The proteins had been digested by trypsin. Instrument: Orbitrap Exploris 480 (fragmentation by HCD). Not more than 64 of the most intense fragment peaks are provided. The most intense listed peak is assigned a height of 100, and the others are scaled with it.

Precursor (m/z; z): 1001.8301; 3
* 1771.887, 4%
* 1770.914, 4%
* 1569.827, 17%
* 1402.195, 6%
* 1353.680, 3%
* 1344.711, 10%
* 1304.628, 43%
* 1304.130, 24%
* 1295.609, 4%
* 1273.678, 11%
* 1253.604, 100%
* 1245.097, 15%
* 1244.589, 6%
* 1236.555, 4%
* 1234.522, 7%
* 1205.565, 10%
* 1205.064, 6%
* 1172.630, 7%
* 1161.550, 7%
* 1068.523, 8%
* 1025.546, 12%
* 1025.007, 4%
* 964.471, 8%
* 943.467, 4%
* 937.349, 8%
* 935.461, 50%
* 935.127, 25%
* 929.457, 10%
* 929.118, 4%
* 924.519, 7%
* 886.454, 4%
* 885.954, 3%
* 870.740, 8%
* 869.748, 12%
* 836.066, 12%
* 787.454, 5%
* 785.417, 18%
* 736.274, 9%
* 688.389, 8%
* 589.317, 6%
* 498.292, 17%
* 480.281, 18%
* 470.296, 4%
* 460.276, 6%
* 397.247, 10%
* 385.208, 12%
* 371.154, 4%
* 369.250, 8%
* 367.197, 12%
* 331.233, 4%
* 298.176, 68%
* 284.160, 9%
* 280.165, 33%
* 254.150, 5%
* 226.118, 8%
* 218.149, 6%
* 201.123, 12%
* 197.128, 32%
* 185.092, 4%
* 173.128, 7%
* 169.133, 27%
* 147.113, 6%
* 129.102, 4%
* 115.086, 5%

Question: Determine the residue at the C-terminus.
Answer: That is lysine (K).

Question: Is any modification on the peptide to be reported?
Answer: No, there is none to report.

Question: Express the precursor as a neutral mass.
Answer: By the relation M = (m/z − 1.00728) × 3, M is 3002.468 Da.

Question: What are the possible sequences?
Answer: ISPVTPSGESYDSNPQATFTHVVEELAK
Reliability: firm

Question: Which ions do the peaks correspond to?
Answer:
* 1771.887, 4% [none]
* 1770.914, 4% [y(16)]
* 1569.827, 17% [y(14)]
* 1402.195, 6% [none]
* 1353.680, 3% [none]
* 1344.711, 10% [y(12)]
* 1304.628, 43% [y(24)^2 13C]
* 1304.130, 24% [y(24)^2]
* 1295.609, 4% [y(24)-NH3^2]
* 1273.678, 11% [y(11)]
* 1253.604, 100% [y(23)^2]
* 1245.097, 15% [y(23)-H2O^2 13C]
* 1244.589, 6% [y(23)-H2O^2]
* 1236.555, 4% [none]
* 1234.522, 7% [none]
* 1205.565, 10% [y(22)^2 13C]
* 1205.064, 6% [y(22)^2]
* 1172.630, 7% [y(10)]
* 1161.550, 7% [y(21)^2]
* 1068.523, 8% [y(19)^2]
* 1025.546, 12% [none]
* 1025.007, 4% [y(18)^2]
* 964.471, 8% [none]
* 943.467, 4% [y(17)^2]
* 937.349, 8% [none]
* 935.461, 50% [none]
* 935.127, 25% [none]
* 929.457, 10% [none]
* 929.118, 4% [none]
* 924.519, 7% [y(8)]
* 886.454, 4% [y(16)^2 13C]
* 885.954, 3% [y(16)^2]
* 870.740, 8% [none]
* 869.748, 12% [none]
* 836.066, 12% [none]
* 787.454, 5% [y(7)]
* 785.417, 18% [y(14)^2]
* 736.274, 9% [none]
* 688.389, 8% [y(6)]
* 589.317, 6% [y(5)]
* 498.292, 17% [b(5)]
* 480.281, 18% [b(5)-H2O]
* 470.296, 4% [a(5)]
* 460.276, 6% [y(4)]
* 397.247, 10% [b(4)]
* 385.208, 12% [int SPVT]
* 371.154, 4% [int PSGE]
* 369.250, 8% [a(4)]
* 367.197, 12% [none]
* 331.233, 4% [y(3)]
* 298.176, 68% [b(3)]
* 284.160, 9% [int SPV]
* 280.165, 33% [b(3)-H2O]
* 254.150, 5% [none]
* 226.118, 8% [int PQ]
* 218.149, 6% [y(2)]
* 201.123, 12% [b(2)]
* 197.128, 32% [int PV]
* 185.092, 4% [int SP]
* 173.128, 7% [a(2)]
* 169.133, 27% [int PV-CO]
* 147.113, 6% [y(1)]
* 129.102, 4% [y(1)-H2O]
* 115.086, 5% [none]

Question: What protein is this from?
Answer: Glycerol trinitrate reductase (RL3432, Q1MDQ7, Rhizobium johnstonii), residues 231 to 258.

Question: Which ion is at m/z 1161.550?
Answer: m/z 1161.550 is y(21)^2: the last 21 residues (GESYDSNPQATFTHVVEELAK), charge 2+.

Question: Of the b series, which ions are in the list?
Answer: b2, b3, b4 and b5.